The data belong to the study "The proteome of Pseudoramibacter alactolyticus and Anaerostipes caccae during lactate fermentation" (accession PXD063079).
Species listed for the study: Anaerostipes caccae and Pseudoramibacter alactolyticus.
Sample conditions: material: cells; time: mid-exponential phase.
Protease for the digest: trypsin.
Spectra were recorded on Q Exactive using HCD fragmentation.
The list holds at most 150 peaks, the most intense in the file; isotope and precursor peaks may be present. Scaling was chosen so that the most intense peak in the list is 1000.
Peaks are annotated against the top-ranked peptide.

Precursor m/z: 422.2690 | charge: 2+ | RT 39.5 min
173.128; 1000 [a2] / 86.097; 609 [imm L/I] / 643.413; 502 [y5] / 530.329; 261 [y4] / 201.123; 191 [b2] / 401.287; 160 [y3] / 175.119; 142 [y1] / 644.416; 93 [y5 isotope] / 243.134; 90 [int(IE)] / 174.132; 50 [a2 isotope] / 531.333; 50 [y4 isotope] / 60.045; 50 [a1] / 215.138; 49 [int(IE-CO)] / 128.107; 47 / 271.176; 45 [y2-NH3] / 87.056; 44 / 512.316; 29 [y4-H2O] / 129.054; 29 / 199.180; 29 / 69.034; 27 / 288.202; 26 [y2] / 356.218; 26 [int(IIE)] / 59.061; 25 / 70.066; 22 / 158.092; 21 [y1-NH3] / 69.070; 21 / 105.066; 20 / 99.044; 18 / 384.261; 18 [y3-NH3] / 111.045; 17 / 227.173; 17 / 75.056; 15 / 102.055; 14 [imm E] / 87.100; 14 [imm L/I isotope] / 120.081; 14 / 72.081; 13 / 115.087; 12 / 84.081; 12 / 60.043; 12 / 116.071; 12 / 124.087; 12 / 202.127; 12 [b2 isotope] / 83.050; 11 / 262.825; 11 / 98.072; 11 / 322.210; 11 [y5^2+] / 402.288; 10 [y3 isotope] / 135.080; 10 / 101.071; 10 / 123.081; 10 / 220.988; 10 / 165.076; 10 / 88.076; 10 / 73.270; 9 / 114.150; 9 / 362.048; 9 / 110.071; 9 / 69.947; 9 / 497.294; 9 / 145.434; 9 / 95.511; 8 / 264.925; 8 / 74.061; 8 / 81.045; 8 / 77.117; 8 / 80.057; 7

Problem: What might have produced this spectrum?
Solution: SIIELLR, firm

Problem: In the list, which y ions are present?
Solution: y1, y2, y3, y4 and y5.

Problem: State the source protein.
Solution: branched-chain-amino-acid transaminase (ilvE, E6MI86, Pseudoramibacter alactolyticus), residues 261 to 267.

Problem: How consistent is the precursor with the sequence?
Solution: Computed m/z 422.2686, giving +1.1 ppm error.